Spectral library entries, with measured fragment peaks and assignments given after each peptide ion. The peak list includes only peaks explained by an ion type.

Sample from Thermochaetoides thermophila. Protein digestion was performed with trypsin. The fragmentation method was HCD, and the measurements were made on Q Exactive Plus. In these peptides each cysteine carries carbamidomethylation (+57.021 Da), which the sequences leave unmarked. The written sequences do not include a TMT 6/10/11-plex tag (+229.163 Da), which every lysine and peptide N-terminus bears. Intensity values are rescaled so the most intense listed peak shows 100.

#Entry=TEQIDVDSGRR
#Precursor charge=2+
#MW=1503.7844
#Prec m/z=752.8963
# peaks
175.1184[57.4] = y1
230.1695[13.5] = cleaved tag
331.2170[6.5] = b1
458.2439[5.7] = y4-NH3
460.2585[8.4] = b2
475.2720[28.0] = y4
588.3174[8.2] = b3
665.8428[14.8] = b10 2+
689.3672[14.9] = y6
701.4017[6.6] = b4
743.8928[66.2] = p-H2O 2+
744.3892[100.0] = p-NH3 2+
816.4280[45.6] = b5
915.4968[5.7] = b6
1030.5228[44.4] = b7
1330.6764[27.2] = b10
$$$$
Estimated confidence: 0.99

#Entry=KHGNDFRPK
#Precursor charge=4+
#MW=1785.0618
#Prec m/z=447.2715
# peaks
110.0710[7.1] = immonium H
120.0804[4.7] = immonium F
230.1695[22.8] = cleaved tag
237.1677[3.7] = y2 2+
304.1754[4.8] = internal-FR
337.5294[5.1] = b5 3+
376.2741[14.7] = y1
388.7513[100.0] = y4 2+
438.5878[3.7] = b7 3+
473.3271[38.2] = y2
505.7912[94.3] = b5 2+
600.3271[4.9] = y8 2+
$$$$
Estimated confidence: 0.98

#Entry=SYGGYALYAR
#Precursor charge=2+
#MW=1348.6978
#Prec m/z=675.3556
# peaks
136.0754[44.2] = immonium Y
158.0921[9.5] = y1-NH3
175.1186[58.5] = y1
229.1291[14.5] = y2-NH3
230.1697[58.3] = cleaved tag
235.1072[6.8] = internal-YA
246.1554[7.0] = y2
289.2064[11.5] = a1
317.2015[27.3] = b1
392.1917[17.0] = y3-NH3
409.2185[6.5] = y3
452.2695[8.5] = a2
480.2650[9.9] = b2
537.2863[7.0] = b3
594.3059[15.0] = b4
666.3481[19.6] = p-H2O 2+
729.3766[12.1] = a5
757.3709[44.1] = b5
800.4134[7.4] = a6
813.4249[8.0] = y7
828.4084[100.0] = b6
870.4459[29.3] = y8
913.4915[7.8] = a7
941.4919[80.0] = b7
1033.5093[34.2] = y9
1104.5540[24.1] = b8
$$$$
Estimated confidence: 0.99

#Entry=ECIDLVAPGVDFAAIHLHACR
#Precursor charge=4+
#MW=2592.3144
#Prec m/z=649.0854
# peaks
110.0710[5.1] = immonium H
155.0811[14.2] = internal-PG
175.1185[3.7] = y1
254.1493[6.8] = internal-PGV
369.1756[16.2] = internal-PGVD
397.1969[4.0] = y6 2+
405.1754[3.7] = internal-DFAA
406.1852[8.7] = y3
519.2420[14.0] = b2
521.9319[16.1] = y14 3+
524.7758[4.4] = y9 2+
543.2444[21.8] = y4
598.3105[9.0] = y10 2+
632.3266[7.2] = b3
655.8237[13.5] = y11 2+
656.3274[26.7] = y5
705.3570[6.0] = y12 2+
733.8687[18.9] = y13 2+
747.3533[100.0] = b4
782.3948[47.0] = y14 2+
793.3870[35.7] = y6
817.9135[10.0] = y15 2+
832.4432[3.7] = a5
860.4370[84.8] = b5
906.4717[14.1] = y7
959.5055[23.7] = b6
977.5077[18.7] = y8
1030.5431[14.9] = b7
1048.5454[14.7] = y9
1195.6139[8.3] = y10
1310.6399[6.6] = y11
$$$$
Estimated confidence: 0.99

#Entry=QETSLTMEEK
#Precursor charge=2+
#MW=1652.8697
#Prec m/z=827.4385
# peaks
230.1696[100.0] = cleaved tag
330.2333[17.6] = a1
358.2275[41.5] = b1
376.2744[60.4] = y1
459.2759[12.7] = a2
487.2703[42.3] = b2
505.3167[33.3] = y2
588.3177[24.7] = b3
634.3621[22.0] = y3
675.3494[32.1] = b4
765.3998[29.7] = y4
788.4335[33.6] = b5
818.4354[50.3] = p-H2O 2+
866.4474[46.6] = y5
889.4817[36.1] = b6
979.5298[19.9] = y6
1020.5218[14.8] = b7
1066.5626[29.8] = y7
1149.5637[28.8] = b8
1167.6094[39.6] = y8
1278.6099[26.5] = b9
1296.6462[46.4] = y9
$$$$
Estimated confidence: 0.99